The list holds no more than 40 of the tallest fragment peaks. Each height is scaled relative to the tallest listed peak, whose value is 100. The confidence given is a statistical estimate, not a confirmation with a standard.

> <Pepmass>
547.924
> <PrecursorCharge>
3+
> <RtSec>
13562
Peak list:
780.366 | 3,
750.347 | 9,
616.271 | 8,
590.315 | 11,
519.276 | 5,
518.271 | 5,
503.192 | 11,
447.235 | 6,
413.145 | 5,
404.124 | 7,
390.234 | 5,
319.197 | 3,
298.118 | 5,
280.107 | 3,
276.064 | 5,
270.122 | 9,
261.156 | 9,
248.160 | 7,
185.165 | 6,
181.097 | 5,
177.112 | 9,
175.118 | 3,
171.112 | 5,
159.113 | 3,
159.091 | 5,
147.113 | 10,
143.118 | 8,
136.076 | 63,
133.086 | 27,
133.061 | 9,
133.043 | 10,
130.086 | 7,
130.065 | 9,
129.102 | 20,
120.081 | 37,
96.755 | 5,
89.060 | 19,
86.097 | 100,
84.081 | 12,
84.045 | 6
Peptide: DC[+57.0215]AGVILYC[+57.0215]AEAATK [0.99]
PTMs: carbamidomethylation on C2 and carbamidomethylation on C9; Explained intensity: 61%; Bonds covered: 11 of 14; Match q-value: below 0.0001; Measured neutral mass: 1640.750 Da; Order not shown by the fragments: D1-C2, A3-G4, L7-Y8
Ion assignments:
| m/z | ion |
|---|---|
| 86.097 | imm. L/I |
| 136.076 | imm. Y |
| 129.102 | y1-H2O+ |
| 84.081 | imm. K-NH3 |
| 503.192 | b5+ |
| 590.315 | y6+ |
| 147.113 | y1+ |
| 133.043 | imm. C(cam) |
| 750.347 | y7+ |
| 616.271 | b6+ |
| 248.160 | y2+ |
| 130.086 | y1-NH3+ |
| 404.124 | b4+ |
| 84.045 | imm. E-H2O |
| 519.276 | y5+ |
| 390.234 | y4+ |
| 276.064 | b2+ |
| 319.197 | y3+ |

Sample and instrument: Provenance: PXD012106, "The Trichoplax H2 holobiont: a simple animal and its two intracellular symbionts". The sample was taken from Trichoplax sp. H2. Conditions of this sample: material: whole animals. Digestion was done with trypsin. These are HCD spectra acquired on Q Exactive.